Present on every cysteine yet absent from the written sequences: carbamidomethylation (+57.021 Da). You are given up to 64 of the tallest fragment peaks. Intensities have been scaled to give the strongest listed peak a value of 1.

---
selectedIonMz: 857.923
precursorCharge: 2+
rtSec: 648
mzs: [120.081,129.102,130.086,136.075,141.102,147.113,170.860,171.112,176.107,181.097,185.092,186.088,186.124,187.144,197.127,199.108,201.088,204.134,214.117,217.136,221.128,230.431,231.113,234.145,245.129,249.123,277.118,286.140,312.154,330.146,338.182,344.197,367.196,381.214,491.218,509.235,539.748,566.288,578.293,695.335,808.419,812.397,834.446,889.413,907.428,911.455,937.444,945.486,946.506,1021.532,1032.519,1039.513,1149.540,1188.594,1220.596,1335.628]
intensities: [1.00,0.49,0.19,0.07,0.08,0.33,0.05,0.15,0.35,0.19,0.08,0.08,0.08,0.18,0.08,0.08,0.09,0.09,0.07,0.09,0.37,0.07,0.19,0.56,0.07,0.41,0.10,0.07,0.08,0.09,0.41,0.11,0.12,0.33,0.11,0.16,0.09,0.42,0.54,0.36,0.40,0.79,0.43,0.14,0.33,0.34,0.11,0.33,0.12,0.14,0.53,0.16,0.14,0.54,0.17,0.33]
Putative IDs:
  GLGTTN(-nh3)GVSHLEANFSK (prob. 65%)
Neutral mass: 1713.831 Da
Fragment assignments: Imm-F = 120.081 | y2 = 234.145 | y11 = 1188.594 | y9 = 1032.519 | y1-H2O = 129.102 | y5 = 566.288 | int SHL = 338.182 | y7 = 808.419 | y6 = 695.335 | b10 = 907.428 | y1 = 147.113 | y3 = 381.214 | y8 = 945.486 | y1-NH3 = 130.086 | b13 = 1220.596 | b6-H2O = 509.235 | b2 = 171.112 | b12 = 1149.540 | b10-H2O = 889.413 | int EA = 201.088 | int AN = 186.088

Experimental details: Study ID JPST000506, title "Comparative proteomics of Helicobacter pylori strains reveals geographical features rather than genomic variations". The sample: organism: Helicobacter pylori. The peptides come from proteins digested with trypsin.